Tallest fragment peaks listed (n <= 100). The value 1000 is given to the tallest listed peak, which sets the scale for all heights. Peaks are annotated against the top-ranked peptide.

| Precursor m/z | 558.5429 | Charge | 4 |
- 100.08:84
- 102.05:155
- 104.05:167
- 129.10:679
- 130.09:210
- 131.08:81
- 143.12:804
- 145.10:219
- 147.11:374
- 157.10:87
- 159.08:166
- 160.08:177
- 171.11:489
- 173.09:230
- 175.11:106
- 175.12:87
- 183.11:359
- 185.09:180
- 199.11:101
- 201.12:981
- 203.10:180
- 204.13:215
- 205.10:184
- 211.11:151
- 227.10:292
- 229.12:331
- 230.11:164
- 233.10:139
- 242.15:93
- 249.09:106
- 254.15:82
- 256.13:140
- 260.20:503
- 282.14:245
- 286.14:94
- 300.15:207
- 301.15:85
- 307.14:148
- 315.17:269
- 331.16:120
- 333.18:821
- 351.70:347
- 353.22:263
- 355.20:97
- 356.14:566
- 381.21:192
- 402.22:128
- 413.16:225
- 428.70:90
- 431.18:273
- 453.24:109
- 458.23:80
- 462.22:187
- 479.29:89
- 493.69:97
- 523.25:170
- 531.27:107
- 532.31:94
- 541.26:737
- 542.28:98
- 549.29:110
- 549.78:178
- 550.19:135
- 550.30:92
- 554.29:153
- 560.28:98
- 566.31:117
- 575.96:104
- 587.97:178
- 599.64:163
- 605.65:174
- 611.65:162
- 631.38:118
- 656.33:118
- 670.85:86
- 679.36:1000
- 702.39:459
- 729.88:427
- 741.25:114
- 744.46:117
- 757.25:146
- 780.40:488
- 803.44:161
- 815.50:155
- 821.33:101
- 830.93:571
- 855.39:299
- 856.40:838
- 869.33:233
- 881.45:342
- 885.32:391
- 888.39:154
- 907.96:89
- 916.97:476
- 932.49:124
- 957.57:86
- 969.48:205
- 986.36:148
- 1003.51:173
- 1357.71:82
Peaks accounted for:
102.05	a1
175.12	y1
201.12	a2
211.11	b2-H2O
229.12	b2
242.15	internal AVA
282.14	b3-H2O
300.15	b3
351.70	y6(2+)
355.20	internal PEK
381.21	b4-H2O
402.22	y7(2+)
453.24	y12(3+)
458.23	y8-NH3(2+)
554.29	y15(3+)
566.31	y10(2+)
587.97	y16(3+)
611.65	y17(3+)
656.33	internal PEKAET
670.85	y12-NH3(2+)
679.36	y12(2+)
702.39	y6
729.88	y13(2+)
780.40	y14(2+)
803.44	y7
830.93	y15(2+)
881.45	y16(2+)
907.96	y17-H2O(2+)
916.97	y17(2+)
932.49	y8
1003.51	y9
1357.71	y12
Match: EVAVATTTTPEKAETPNSTKR
Confidence: 99%
PTMs: none; Formula: C93H159N27O36; Calculated monoisotopic mass: 2230.1441 Da; Explained intensity: 36%; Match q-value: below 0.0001; Source protein: Transcription termination factor Rho (rho, A0AAQ0RRM6); Residues: 128-148; Species: Bacteroides intestinalis; Measured neutral mass: 2230.142 Da

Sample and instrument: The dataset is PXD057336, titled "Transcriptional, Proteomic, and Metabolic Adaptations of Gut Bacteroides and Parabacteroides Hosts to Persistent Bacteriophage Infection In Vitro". The digesting enzyme was trypsin. These are HCD spectra acquired on Orbitrap Exploris 480.